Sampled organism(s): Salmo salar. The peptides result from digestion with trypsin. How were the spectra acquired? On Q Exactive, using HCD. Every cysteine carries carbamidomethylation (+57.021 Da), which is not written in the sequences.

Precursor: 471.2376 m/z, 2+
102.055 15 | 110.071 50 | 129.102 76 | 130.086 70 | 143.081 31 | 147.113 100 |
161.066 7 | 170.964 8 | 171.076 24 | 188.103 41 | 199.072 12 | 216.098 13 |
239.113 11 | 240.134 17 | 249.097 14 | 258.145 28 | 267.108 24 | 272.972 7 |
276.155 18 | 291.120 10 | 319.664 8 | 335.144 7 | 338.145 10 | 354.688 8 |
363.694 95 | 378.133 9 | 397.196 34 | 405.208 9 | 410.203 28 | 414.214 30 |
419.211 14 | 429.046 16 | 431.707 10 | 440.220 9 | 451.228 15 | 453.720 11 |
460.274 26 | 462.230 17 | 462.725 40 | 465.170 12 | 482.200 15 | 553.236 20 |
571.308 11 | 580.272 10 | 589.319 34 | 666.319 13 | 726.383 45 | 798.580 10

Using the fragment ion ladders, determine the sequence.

The precursor ion (m/z 471.2376, charge 2+) has a neutral mass of 940.461 Da.

y series, read from the C-terminus, starting from water plus a proton (19.018):
y1 147.113: +128.095 = K
y2 276.155: +129.042 = E
y4 460.274: +184.119 = possibly A + L/I
y5 589.319: +129.045 = E
y6 726.383: +137.064 = H
Interval from the last y ion to the full peptide (MH+): 215.08 = possibly N + T, or Q + S

Stepping through the b ions from the N-terminus, beginning from a proton (1.007):
b2 216.098: +215.091 = possibly N + T, or Q + S
b4 482.200: +266.102 = possibly E + H
b5 553.236: +71.036 = A
b6 666.319: +113.083 = L/I
MH+ - H2O - last b ion: 257.14 = possibly E + K, or R + T

So far the sequence reads {215.091}HEALEK, with masses in place of the unread parts. Mass does not tell L from I, so L stands for either.

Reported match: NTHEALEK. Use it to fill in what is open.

NT accounts for the 215.091 gap (calc. 215.091).
Total: 940.461 Da calculated, 940.461 Da from the precursor.

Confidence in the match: firm
Peak labels:
  147.113 y1+
  276.155 y2+
  460.274 y4+
  589.319 y5+
  726.383 y6+
  363.694 y6++
  414.214 y7++
  216.098 b2+
  482.200 b4+
  553.236 b5+
  666.319 b6+
  129.102 y1-H2O+
  130.086 y1-NH3+
  258.145 y2-H2O+
  571.308 y5-H2O+
  354.688 y6-H2O++
  405.208 y7-H2O++
  199.072 b2-NH3+
  335.144 b3-H2O+
  465.170 b4-NH3+
  188.103 a2+
  462.230 prec-H2O++
  462.725 prec-NH3++
  239.113 int TH
  249.097 int HE-H2O
  267.108 int HE
  338.145 int HEA
  451.228 int HEAL
  102.055 Imm-E
  110.071 Imm-H